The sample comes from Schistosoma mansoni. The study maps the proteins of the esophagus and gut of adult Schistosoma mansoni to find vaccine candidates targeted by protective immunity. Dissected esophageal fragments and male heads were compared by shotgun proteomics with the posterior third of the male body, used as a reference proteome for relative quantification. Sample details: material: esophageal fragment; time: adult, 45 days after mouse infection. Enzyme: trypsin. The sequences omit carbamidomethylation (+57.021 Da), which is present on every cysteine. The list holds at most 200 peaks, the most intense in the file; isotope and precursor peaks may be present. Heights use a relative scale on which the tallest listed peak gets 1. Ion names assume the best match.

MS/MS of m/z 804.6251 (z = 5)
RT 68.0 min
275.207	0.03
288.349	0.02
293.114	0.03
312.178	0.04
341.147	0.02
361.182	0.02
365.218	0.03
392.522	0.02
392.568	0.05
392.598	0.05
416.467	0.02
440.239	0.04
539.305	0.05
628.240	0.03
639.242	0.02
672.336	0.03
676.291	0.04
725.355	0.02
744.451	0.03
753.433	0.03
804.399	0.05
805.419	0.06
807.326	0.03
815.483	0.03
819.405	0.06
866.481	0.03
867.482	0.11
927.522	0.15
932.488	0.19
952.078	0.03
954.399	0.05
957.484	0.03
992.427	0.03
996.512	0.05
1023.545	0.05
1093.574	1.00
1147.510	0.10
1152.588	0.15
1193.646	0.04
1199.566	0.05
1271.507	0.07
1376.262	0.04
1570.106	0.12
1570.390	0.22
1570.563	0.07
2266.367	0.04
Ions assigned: 312.178 y2 +HR, 440.239 y3 +Q, 539.305 y4 +V, 753.433 y6 +TL, 867.482 y7 +N, 996.512 y8 +E, 1093.574 y9 +P, 672.336 b5, 819.405 b6 +F, 932.488 b7 +I, 341.147 internal PEN
Best match: KVEWEFIPTSGLKPGMHITGGDIYGIVPENTLVQHR [0.90]
Mods: none | Theoretical neutral mass: 4018.0775 Da | Mass error: +2.9 ppm | Share of listed intensity explained: 46% | Protein: H(+)-transporting two-sector ATPase (A0A3Q0KP48) | Neutral mass: 4018.089 Da | Residues whose order the peaks leave open: K1-E5, P8-V27, T31-L32, H35-R36
Looks chimeric with: TFADEERINQLEEQLKESTFMAEDADR [z=4] - 361.182 y3, 676.291 y6, 807.326 y7, 954.399 y8